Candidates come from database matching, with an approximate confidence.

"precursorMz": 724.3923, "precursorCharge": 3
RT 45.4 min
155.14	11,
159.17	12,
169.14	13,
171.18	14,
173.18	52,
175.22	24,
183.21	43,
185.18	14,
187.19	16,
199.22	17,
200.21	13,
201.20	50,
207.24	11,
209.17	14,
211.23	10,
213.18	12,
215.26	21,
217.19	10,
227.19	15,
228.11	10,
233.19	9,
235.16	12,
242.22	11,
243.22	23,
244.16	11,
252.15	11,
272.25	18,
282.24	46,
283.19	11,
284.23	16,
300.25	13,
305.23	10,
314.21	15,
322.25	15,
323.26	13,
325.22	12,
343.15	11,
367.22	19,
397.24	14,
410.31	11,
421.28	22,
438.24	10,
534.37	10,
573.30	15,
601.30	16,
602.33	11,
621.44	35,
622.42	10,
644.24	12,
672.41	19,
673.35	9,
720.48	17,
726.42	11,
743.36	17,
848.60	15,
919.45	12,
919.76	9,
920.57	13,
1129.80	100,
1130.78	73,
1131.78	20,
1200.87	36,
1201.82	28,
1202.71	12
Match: VTVAAYDNHAPIAQVSIVFR
Estimated probability: 99%
Modified residues: none; Calculated monoisotopic mass: 2170.1535 Da; Matched intensity: 55%; Bond coverage: 11 of 19; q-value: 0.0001; Protein's organism: Apis mellifera; Order not shown by the fragments: V1-T2, A4-H9, P11-I12, Q14-V15
Assignments: 1129.80 is y10; 1130.78 is y10 isotope; 173.18 is a2; 201.20 is b2; 282.24 is b3-H2O; 183.21 is b2-H2O; 1200.87 is y11; 621.44 is y5; 1201.82 is y11 isotope; 175.22 is y1; 421.28 is y3; 272.25 is a3; 720.48 is y6 or b7; 601.30 is y11²⁺ or y16³⁺; 848.60 is y7; 322.25 is y2; 300.25 is b3; 726.42 is b14²⁺ or y13²⁺; 622.42 is y5 isotope; 305.23 is y2-NH3; 211.23 is y3²⁺; 534.37 is y4; 919.76 is y8

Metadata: In terms of species, the sample is from Apis mellifera. Recorded for this sample: material: hemocytes; extract: cell-surface tryptic shaving peptides. Digestion was done with trypsin. MS2 spectra: HCD, acquired on Orbitrap Exploris 240. Fragment tolerance: 0.5 m/z.